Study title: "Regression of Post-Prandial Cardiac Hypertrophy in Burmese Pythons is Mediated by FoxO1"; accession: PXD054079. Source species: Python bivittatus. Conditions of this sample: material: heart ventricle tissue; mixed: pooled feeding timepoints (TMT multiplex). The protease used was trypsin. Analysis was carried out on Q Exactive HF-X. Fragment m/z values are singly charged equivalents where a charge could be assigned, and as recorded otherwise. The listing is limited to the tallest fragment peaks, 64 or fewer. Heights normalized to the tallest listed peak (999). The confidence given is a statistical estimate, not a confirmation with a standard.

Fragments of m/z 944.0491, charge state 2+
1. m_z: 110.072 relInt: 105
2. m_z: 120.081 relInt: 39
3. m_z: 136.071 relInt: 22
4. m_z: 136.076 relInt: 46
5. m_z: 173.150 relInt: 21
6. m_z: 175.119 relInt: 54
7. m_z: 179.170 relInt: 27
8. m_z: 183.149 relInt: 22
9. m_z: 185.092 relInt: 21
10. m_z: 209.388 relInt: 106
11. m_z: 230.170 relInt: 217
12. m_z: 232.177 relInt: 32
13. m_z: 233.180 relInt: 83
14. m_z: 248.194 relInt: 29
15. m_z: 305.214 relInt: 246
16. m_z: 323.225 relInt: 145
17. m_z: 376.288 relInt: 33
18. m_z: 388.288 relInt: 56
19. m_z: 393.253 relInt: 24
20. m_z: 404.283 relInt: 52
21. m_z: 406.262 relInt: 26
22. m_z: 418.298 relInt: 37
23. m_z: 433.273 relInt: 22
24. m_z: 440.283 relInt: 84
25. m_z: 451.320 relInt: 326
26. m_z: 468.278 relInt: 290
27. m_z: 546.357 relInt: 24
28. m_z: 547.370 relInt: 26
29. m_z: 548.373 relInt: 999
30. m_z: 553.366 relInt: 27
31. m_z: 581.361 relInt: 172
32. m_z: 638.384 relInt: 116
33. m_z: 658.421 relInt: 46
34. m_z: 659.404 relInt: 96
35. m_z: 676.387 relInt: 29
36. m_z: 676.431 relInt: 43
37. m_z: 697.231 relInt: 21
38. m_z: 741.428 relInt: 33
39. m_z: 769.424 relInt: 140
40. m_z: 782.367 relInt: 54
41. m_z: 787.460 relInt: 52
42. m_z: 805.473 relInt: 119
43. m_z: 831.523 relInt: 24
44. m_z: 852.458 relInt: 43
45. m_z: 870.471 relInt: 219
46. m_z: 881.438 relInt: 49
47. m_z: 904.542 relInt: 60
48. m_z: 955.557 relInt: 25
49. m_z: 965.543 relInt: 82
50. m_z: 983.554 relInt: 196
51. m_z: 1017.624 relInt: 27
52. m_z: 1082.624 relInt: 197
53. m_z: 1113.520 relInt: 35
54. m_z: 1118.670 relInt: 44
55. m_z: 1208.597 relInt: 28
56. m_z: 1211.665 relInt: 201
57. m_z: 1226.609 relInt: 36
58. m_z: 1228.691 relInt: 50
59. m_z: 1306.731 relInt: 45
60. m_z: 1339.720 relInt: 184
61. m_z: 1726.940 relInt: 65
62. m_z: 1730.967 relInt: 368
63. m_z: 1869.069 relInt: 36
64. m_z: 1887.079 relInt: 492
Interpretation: [TMTpro]-YLGMTLVEQPK[TMTpro]
Chance of being right: 99%
Runners-up: -
Chemical formula: C74[13C]14H145N15[15N]4O23S
Calculated mass: 1886.0833 Da
Matched intensity: 70%
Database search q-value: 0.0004
Taxon: Python bivittatus
Order not fixed by the main ion series: none
Ions assigned:
1. m_z: 110.072 relInt: 105 ann: ?
2. m_z: 120.081 relInt: 39 ann: ?
3. m_z: 136.071 relInt: 22 ann: ?
4. m_z: 136.076 relInt: 46 ann: Y immonium
5. m_z: 173.150 relInt: 21 ann: ?
6. m_z: 175.119 relInt: 54 ann: ?
7. m_z: 179.170 relInt: 27 ann: ?
8. m_z: 183.149 relInt: 22 ann: ?
9. m_z: 185.092 relInt: 21 ann: ?
10. m_z: 209.388 relInt: 106 ann: ?
11. m_z: 230.170 relInt: 217 ann: ?
12. m_z: 232.177 relInt: 32 ann: ?
13. m_z: 233.180 relInt: 83 ann: ?
14. m_z: 248.194 relInt: 29 ann: ?
15. m_z: 305.214 relInt: 246 ann: tag ion
16. m_z: 323.225 relInt: 145 ann: ?
17. m_z: 376.288 relInt: 33 ann: ?
18. m_z: 388.288 relInt: 56 ann: ?
19. m_z: 393.253 relInt: 24 ann: ?
20. m_z: 404.283 relInt: 52 ann: ?
21. m_z: 406.262 relInt: 26 ann: ?
22. m_z: 418.298 relInt: 37 ann: ?
23. m_z: 433.273 relInt: 22 ann: ?
24. m_z: 440.283 relInt: 84 ann: a1
25. m_z: 451.320 relInt: 326 ann: y1
26. m_z: 468.278 relInt: 290 ann: b1
27. m_z: 546.357 relInt: 24 ann: ?
28. m_z: 547.370 relInt: 26 ann: ?
29. m_z: 548.373 relInt: 999 ann: y2
30. m_z: 553.366 relInt: 27 ann: a2
31. m_z: 581.361 relInt: 172 ann: b2
32. m_z: 638.384 relInt: 116 ann: b3
33. m_z: 658.421 relInt: 46 ann: y3-H2O
34. m_z: 659.404 relInt: 96 ann: y3-NH3
35. m_z: 676.387 relInt: 29 ann: ?
36. m_z: 676.431 relInt: 43 ann: y3
37. m_z: 697.231 relInt: 21 ann: ?
38. m_z: 741.428 relInt: 33 ann: a4
39. m_z: 769.424 relInt: 140 ann: b4
40. m_z: 782.367 relInt: 54 ann: ?
41. m_z: 787.460 relInt: 52 ann: y4-H2O
42. m_z: 805.473 relInt: 119 ann: y4
43. m_z: 831.523 relInt: 24 ann: ?
44. m_z: 852.458 relInt: 43 ann: b5-H2O
45. m_z: 870.471 relInt: 219 ann: b5
46. m_z: 881.438 relInt: 49 ann: ?
47. m_z: 904.542 relInt: 60 ann: y5
48. m_z: 955.557 relInt: 25 ann: a6
49. m_z: 965.543 relInt: 82 ann: b6-H2O
50. m_z: 983.554 relInt: 196 ann: b6
51. m_z: 1017.624 relInt: 27 ann: y6
52. m_z: 1082.624 relInt: 197 ann: b7
53. m_z: 1113.520 relInt: 35 ann: ?
54. m_z: 1118.670 relInt: 44 ann: y7
55. m_z: 1208.597 relInt: 28 ann: ?
56. m_z: 1211.665 relInt: 201 ann: b8
57. m_z: 1226.609 relInt: 36 ann: ?
58. m_z: 1228.691 relInt: 50 ann: ?
59. m_z: 1306.731 relInt: 45 ann: y9
60. m_z: 1339.720 relInt: 184 ann: b9
61. m_z: 1726.940 relInt: 65 ann: ?
62. m_z: 1730.967 relInt: 368 ann: ?
63. m_z: 1869.069 relInt: 36 ann: ?
64. m_z: 1887.079 relInt: 492 ann: parent